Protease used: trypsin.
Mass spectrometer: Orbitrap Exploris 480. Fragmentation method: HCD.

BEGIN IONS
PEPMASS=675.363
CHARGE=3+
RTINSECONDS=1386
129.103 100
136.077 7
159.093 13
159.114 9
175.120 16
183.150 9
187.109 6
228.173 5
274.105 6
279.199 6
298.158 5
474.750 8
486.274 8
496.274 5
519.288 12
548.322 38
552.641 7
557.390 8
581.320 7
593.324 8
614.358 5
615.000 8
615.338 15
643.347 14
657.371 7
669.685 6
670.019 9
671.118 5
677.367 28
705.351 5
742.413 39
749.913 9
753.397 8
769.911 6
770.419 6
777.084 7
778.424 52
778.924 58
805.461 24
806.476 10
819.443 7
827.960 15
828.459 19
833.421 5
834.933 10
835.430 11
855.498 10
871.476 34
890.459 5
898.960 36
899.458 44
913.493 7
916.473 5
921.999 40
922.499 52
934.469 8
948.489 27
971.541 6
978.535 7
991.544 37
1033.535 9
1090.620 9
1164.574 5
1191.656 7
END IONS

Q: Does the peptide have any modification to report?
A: No modifications to list.

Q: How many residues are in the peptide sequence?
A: Residues: 17.

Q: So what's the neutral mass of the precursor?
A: That works out to 2023.067 Da: (m/z − 1.00728) × 3.

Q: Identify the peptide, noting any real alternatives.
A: KVGAYGEQTVWKEPYLR
Confidence: almost certain, 99%

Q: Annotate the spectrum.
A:
175.120  y1 +R
548.322  y4 +PYL
677.367  y5 +E
805.461  y6 +K
991.544  y7 +W
496.274  y7²⁺
1090.620  y8 +V
1191.656  y9 +T
753.397  y12²⁺ +GEQ
834.933  y13²⁺ +Y
898.960  y15²⁺ +GA
948.489  y16²⁺ +V
228.173  b2 +KV
833.421  b8
934.469  b9 +T
1033.535  b10 +V
916.473  b16-H2O²⁺
669.685  precursor-NH3³⁺
136.077  Imm-Y
159.093  Imm-W
670.019  precursor-NH3³⁺ isotope
835.430  y13²⁺ isotope
899.458  y15²⁺ isotope

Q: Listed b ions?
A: b2, b8, b9 and b10.